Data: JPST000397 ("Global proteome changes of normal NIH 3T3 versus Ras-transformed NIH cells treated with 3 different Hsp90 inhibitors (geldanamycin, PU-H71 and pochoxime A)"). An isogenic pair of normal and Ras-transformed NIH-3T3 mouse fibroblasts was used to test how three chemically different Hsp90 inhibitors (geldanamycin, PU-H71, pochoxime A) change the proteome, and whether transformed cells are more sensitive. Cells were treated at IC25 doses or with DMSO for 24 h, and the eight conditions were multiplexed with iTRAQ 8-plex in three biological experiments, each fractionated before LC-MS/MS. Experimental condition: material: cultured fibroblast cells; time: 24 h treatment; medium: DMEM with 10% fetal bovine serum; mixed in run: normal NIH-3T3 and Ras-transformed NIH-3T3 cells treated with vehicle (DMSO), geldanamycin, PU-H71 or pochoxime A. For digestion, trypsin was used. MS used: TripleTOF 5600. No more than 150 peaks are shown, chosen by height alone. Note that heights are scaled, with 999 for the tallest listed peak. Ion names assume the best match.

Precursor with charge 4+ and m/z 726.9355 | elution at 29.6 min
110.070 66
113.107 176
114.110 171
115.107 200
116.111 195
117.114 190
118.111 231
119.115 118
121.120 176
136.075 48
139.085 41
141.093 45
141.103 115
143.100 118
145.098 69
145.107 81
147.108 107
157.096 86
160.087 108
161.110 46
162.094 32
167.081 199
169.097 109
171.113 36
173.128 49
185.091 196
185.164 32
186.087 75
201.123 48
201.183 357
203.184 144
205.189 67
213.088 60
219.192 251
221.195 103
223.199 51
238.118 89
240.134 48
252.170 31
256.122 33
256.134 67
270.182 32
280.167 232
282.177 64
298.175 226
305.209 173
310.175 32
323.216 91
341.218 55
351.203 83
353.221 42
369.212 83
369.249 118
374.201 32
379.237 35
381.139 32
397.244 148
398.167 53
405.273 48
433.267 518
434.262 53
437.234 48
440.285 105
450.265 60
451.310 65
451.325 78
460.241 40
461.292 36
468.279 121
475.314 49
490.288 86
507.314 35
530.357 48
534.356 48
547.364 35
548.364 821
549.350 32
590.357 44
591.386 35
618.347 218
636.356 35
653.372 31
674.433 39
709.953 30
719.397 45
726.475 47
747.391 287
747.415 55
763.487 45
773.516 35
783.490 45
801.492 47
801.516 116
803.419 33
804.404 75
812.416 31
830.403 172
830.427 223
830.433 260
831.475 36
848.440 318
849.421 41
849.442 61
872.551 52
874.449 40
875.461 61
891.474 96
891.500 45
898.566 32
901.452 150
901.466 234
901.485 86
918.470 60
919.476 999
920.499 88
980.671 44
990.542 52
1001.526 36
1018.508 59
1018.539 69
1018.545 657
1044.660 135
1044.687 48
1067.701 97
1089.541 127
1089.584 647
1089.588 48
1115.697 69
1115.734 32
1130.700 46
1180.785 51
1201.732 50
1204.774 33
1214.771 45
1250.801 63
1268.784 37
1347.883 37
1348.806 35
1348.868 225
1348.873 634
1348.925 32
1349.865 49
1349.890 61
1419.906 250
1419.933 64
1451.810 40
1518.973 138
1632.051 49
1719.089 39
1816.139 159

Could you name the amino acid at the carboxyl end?
Lysine [K].

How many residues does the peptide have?
20 amino acid residues.

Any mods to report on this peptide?
Yes, namely an iTRAQ 8-plex tag on the N-terminus, an iTRAQ 8-plex tag on K18 and an iTRAQ 8-plex tag on K20.

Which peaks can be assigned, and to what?
451.325 → y1
548.364 → y2
980.671 → y3
1067.701 → y4
534.356 → y4^2
1180.785 → y5
1348.873 → y7
1419.906 → y8
1518.973 → y9
1632.051 → y10
1719.089 → y11
1816.139 → y12
433.267 → b1
490.288 → b2
618.347 → b3
747.391 → b4
848.440 → b5
919.476 → b6
1018.545 → b7
1089.584 → b8
530.357 → y2-H2O
830.433 → b5-H2O
901.466 → b6-H2O
1001.526 → b7-NH3
405.273 → a1
590.357 → a3
719.397 → a4
990.542 → a7
141.103 → int(AP-CO)
157.096 → int(PS-CO)
167.081 → int(PS-H2O)
169.097 → int(AP)
171.113 → int(AV)
173.128 → int(SL-CO)
185.091 → int(PS)
186.087 → int(GQ)
201.123 → int(SL)
240.134 → int(APA)
280.167 → int(PSL-H2O)
298.175 → int(PSL)
369.212 → int(APSL)
397.244 → int(PSLV)
468.279 → int(PSLVA)
801.516 → int(PALSK(+304.21))
898.566 → int(PALSK(+304.21)P)
305.209 → intact tag
113.107 → reporter ion
114.110 → reporter ion
115.107 → reporter ion
116.111 → reporter ion
117.114 → reporter ion
118.111 → reporter ion
119.115 → reporter ion
121.120 → reporter ion
849.442 → b5+i

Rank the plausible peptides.
(+304.21)-QGQETAVAPSLVAPALSK(+304.21)PK(+304.21)
Estimated confidence: confident, 99%

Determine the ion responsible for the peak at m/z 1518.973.
m/z 1518.973 = y9; the last 9 residues (VAPALSKPK), charge 1+.

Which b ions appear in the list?
b1, b2, b3, b4, b5, b6, b7 and b8.